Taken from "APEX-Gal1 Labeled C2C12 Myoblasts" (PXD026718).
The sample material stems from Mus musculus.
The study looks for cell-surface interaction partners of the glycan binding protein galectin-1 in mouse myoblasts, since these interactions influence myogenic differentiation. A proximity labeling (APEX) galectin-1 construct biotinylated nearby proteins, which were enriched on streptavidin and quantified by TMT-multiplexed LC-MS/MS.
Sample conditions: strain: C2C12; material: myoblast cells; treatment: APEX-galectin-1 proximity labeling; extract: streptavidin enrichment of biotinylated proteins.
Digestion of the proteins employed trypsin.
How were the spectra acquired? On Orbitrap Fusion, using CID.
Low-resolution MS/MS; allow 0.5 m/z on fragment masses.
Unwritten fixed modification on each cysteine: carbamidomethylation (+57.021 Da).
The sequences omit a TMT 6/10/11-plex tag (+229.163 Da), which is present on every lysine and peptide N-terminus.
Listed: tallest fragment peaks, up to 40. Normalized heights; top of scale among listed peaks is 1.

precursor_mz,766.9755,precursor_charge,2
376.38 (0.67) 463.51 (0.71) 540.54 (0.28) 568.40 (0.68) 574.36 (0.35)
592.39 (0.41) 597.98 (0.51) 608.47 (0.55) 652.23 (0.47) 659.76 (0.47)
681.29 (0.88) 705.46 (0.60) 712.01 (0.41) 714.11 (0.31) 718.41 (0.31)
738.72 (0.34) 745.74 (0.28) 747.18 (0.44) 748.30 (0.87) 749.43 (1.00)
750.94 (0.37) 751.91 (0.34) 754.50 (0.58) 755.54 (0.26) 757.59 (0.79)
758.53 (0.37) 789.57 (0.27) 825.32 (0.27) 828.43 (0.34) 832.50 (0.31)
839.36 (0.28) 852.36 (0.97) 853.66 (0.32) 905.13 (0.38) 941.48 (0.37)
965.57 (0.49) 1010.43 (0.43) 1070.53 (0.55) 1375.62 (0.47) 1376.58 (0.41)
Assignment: GPALIFIESK [99%]
Molecular formula: C67[13C]8H123N13[15N]2O18
Bond coverage: 6 of 9
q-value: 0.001
Protein's organism: Mus musculus
Neutral mass: 1531.936 Da
Order not shown by the fragments: G1-L4
Marked peaks: 852.36 [y5], 681.29 [b5], 463.51 [y2], 568.40 [b4], 376.38 [y1], 705.46 [y4], 1070.53 [b8], 965.57 [y6], 592.39 [y3], 941.48 [b7], 828.43 [b6]